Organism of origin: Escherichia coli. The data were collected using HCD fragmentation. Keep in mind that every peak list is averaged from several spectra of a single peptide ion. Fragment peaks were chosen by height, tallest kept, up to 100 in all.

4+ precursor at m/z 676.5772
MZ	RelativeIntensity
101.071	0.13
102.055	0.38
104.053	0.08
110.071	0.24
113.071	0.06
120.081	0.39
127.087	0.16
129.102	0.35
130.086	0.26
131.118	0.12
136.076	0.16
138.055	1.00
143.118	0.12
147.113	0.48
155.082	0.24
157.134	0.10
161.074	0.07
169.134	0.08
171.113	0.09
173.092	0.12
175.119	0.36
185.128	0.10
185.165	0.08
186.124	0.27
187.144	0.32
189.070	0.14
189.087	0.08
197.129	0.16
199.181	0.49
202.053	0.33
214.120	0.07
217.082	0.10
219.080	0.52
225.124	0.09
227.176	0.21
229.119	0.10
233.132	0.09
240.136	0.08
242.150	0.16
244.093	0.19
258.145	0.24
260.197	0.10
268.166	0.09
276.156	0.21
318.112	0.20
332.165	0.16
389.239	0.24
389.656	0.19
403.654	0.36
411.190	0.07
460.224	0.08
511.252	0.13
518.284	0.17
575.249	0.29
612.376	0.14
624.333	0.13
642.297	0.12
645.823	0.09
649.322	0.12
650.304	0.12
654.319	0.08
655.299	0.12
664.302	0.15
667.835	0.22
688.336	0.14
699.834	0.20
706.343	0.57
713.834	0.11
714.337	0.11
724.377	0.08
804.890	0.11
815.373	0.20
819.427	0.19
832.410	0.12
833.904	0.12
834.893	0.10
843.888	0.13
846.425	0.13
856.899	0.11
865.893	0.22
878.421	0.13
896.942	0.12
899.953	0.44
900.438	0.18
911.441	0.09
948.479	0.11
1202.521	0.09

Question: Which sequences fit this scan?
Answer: AM(+15.99)LQDIATLTGGTVISEEIGMELEK with a potassium ion in place of a proton (+37.956 Da); the site is not settled (prob. 99%)

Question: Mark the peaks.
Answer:
y1	147.11
y2	276.16
y3	389.24
y4	518.28
y5	649.32
y6	706.34
y7	819.43
y8	948.48
y15 2+	815.37
y16 2+	865.89
b2	219.08
b3	332.17
b4	460.22
b5	575.25
b6	688.34
y1-H2O	129.10
y1-NH3	130.09
y2-H2O	258.15
y16-H2O 2+	856.90
b2-CH4SO	155.08
b3-CH4SO	268.17
b5-CH4SO	511.25
b6-CH4SO	624.33
internal GME	318.11
immonium Q	101.07
immonium E	102.06
immonium M	104.05

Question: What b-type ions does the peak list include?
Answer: b2, b3, b4, b5 and b6.

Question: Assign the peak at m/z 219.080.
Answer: The ion observed at m/z 219.080 is b2. It represents the first 2 residues (AM), charge 1+.

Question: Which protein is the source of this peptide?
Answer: Chaperonin GroEL (groEL, P0A6F5), residues 287 to 311.

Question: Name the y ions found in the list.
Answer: y1, y2, y3, y4, y5, y6, y7, y8, y15 and y16.